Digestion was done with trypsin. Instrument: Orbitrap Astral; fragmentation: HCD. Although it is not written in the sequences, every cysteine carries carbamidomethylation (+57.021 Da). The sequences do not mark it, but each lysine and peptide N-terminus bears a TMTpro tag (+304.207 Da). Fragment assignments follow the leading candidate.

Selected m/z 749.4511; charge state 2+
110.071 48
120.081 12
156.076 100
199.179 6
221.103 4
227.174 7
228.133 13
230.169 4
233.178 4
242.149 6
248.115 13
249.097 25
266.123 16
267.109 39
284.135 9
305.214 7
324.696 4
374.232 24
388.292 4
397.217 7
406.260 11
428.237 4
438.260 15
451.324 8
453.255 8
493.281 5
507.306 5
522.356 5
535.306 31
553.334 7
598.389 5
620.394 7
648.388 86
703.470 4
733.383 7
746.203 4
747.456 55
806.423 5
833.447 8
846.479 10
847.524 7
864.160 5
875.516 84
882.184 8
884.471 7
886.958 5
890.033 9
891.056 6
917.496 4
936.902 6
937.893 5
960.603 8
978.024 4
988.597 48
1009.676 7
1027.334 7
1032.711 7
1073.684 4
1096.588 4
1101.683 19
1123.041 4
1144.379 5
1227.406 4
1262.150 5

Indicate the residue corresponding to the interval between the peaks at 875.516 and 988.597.
The gap equals 113.081 and corresponds to leucine or isoleucine (L/I), which has a residue mass of 113.084.

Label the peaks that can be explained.
mz,ion
156.076,y1
284.135,y2
397.217,y3
406.260,b1
535.306,b2
648.388,b3
747.456,b4
875.516,b5
988.597,b6
1101.683,b7
266.123,y2-H2O
267.109,y2-NH3
493.281,y4-NH3
507.306,a2
620.394,a3
847.524,a5
960.603,a6
1073.684,a7
199.179,internal LL-CO
227.174,internal LL
228.133,internal VQ
242.149,internal QL
110.071,H immonium
305.214,cleaved tag

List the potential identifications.
1. TEIVQLLLQH, 99%

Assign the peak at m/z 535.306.
At m/z 535.306 the ion is b2, which denotes the first 2 residues (TE), charge 1+.

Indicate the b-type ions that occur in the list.
b1, b2, b3, b4, b5, b6 and b7.

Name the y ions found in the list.
y1, y2 and y3.

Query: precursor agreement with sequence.
The m/z calculates to 749.4516, so the error is -0.7 ppm.